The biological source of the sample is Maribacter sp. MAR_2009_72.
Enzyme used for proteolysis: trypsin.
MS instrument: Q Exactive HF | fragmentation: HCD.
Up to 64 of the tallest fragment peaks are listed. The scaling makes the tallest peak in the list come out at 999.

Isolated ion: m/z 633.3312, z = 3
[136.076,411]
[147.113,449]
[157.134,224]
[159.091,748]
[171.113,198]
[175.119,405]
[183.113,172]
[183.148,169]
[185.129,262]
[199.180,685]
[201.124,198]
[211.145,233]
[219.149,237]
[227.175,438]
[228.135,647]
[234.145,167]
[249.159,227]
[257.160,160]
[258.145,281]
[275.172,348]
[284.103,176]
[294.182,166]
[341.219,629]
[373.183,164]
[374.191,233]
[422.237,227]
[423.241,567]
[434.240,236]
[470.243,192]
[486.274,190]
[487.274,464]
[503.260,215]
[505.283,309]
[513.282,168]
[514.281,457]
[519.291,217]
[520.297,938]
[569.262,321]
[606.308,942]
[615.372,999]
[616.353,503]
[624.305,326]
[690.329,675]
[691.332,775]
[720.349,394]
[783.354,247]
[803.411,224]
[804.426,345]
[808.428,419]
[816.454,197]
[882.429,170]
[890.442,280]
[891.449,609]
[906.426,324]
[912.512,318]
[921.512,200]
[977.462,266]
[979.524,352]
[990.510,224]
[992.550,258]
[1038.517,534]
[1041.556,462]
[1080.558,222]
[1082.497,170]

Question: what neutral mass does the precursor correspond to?
Taking the proton mass 1.00728 off the m/z and then multiplying by 3 gives 1896.972 Da.

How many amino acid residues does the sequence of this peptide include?
A total of 18 residues.

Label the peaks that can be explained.
| m/z | ion |
|---|---|
| 147.113 | y1 |
| 234.145 | y2 |
| 606.308 | y6 |
| 720.349 | y7 |
| 906.426 | y8 |
| 977.462 | y9 |
| 171.113 | b2 |
| 258.145 | b3 |
| 808.428 | b8 |
| 921.512 | b9 |
| 992.550 | b10 |
| 891.449 | y17-NH3++ |
| 159.091 | imm W |

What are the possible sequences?
VASLHATQLAWNPSTSSK (almost certain, 99%)
Probably co-isolated: LNFSIGYTGHR/2 at m/z 632.83, with y1 175.119, b2 228.135, y4 470.243, y6 690.329, y7 803.411, y8 890.442